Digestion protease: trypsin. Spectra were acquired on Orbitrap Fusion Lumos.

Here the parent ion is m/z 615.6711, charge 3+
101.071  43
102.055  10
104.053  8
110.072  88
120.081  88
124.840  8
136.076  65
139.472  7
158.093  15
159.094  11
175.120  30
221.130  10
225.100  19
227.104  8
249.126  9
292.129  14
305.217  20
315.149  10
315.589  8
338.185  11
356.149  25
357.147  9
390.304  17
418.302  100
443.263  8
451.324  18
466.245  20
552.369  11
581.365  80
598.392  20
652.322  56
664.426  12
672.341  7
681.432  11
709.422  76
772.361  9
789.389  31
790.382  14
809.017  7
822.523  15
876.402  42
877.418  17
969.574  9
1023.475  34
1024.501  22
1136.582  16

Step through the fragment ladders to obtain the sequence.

Precursor m/z = 615.6711, charge = 3+, neutral mass = 1843.991 Da.

y series, read from the C-terminus, starting from water plus a proton (19.018):
y1 175.120: +156.102 = R
y2 338.185: +163.065 = Y
y3 466.245: +128.060 = Q
y4 652.322: +186.077 = W
y5 789.389: +137.067 = H
y6 876.402: +87.013 = S
y7 1023.475: +147.073 = F
MH+ - last y ion: 821.52 = a gap, left open

b series, read from the N-terminus, starting from a proton (1.007):
b1 418.302: +417.295 = L/I with the terminal +304.21
b2 581.365: +163.063 = Y
b3 709.422: +128.057 = Q
b4 822.523: +113.101 = L/I
b5 969.574: +147.051 = F

The peptide in the match is (tmtpro)-LYQLFSHWQYR, at 1843.969 Da by calculation. Telling L from I takes more than these masses.

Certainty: 90%
Peak identities:
101.071 → immonium Q
110.072 → immonium H
120.081 → immonium F
136.076 → immonium Y
158.093 → y(1)-NH3
159.094 → immonium W
175.120 → y(1)
225.100 → SH internal
292.129 → YQ internal
305.217 → tag ion
315.149 → WQ internal
338.185 → y(2)
390.304 → a(1)
418.302 → b(1)
466.245 → y(3)
581.365 → b(2)
652.322 → y(4)
681.432 → a(3)
709.422 → b(3)
772.361 → y(5)-NH3
789.389 → y(5)
822.523 → b(4)
876.402 → y(6)
969.574 → b(5)
1023.475 → y(7)
1136.582 → y(8)